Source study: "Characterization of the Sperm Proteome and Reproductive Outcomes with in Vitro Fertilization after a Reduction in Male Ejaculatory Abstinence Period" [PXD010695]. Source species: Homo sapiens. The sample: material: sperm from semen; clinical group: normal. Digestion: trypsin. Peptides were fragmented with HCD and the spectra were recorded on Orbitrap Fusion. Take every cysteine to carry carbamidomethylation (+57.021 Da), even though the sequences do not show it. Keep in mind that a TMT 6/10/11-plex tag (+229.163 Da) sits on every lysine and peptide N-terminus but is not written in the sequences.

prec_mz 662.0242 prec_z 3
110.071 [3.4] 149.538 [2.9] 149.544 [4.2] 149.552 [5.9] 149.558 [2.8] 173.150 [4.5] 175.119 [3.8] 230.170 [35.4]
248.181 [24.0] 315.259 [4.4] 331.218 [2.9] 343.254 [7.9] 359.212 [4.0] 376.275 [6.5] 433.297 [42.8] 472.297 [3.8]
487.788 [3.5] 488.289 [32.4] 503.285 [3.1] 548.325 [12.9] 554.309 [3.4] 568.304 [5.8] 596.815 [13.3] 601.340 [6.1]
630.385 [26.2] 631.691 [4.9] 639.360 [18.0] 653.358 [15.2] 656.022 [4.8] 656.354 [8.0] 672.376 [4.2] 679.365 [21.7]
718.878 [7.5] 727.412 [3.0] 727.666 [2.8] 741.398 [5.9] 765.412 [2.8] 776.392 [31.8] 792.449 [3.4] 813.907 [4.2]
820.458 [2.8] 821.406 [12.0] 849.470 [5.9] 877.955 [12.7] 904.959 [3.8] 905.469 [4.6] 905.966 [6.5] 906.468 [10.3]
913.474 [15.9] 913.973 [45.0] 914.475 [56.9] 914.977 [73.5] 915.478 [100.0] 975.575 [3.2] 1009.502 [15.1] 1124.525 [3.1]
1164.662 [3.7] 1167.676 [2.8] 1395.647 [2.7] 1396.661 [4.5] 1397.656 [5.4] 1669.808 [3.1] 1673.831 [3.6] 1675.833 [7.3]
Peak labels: 376.275 = y1+ +K; 433.297 = y2+ +G; 548.325 = y3+ +D; 679.365 = y4+ +M; 792.449 = y5+ +I; 849.470 = y6+ +G; 1009.502 = y7+ +C; 1124.525 = y8+ +D; 741.398 = y9++ +K; 821.406 = y10++ +C; 343.254 = b1+ +L; 503.285 = b2+ +C; 975.575 = b4+ +KD; 488.289 = b4++; 568.304 = b5++ +C; 596.815 = b6++ +G; 653.358 = b7++ +I; 718.878 = b8++ +M; 776.392 = b9++ +D; 315.259 = a1+; 656.022 = precursor-H2O+++; 656.354 = precursor-NH3+++; 230.170 = intact tag
Best hit: LCKDCGIMDGK, 99%
Mods: only the fixed ones | Calculated monoisotopic mass: 1983.0560 Da | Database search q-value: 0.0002 | Source protein: Tubulin polymerization-promoting protein family member 2 (TPPP2, P59282) | Neutral mass: 1983.051 Da